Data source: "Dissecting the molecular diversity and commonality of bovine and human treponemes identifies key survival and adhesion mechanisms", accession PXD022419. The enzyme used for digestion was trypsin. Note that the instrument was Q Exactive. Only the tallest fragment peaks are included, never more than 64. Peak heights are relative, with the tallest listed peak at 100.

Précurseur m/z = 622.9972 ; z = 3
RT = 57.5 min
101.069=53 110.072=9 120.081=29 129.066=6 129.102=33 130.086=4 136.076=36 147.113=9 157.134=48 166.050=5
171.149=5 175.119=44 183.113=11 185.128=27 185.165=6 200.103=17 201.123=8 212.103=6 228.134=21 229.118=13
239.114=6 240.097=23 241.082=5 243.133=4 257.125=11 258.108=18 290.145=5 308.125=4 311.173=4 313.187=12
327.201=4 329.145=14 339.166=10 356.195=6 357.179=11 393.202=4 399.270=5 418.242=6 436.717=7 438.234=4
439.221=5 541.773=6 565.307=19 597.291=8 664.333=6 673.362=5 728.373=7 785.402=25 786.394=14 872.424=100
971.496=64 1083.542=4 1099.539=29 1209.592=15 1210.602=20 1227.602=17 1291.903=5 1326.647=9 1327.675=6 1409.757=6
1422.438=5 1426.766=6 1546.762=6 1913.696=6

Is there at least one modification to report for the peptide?
No, none.

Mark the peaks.
101.069 imm. Q; 120.081 imm. F; 136.076 imm. Y; 157.134 a2; 175.119 y1; 185.128 b2; 200.103 int(AQ); 201.123 int(EV-28); 228.134 int(VQ); 229.118 int(EV); 240.097 int(QE-18); 257.125 int(QQ); 258.108 int(QE); 290.145 y2; 308.125 int(SGY); 313.187 b3; 327.201 int(VVQ); 329.145 int(AQE); 339.166 int(QEV-18); 356.195 int(VQQ); 357.179 int(QEV); 393.202 y6^2; 418.242 y3; 436.717 y7^2; 541.773 y9-17^2; 565.307 y4; 728.373 y5; 785.402 y6; 872.424 y7; 971.496 y8; 1099.539 y9; 1209.592 y10-18; 1210.602 y10-17; 1227.602 y10

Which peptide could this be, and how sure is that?
LAQEVVQQVSGYFKDR [99%]

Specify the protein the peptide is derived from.
Protein Soj homolog (TPHV1_510037, A0A0B7H162, Treponema phagedenis), residues 210 to 225 (other genes whose proteins hold it: 1).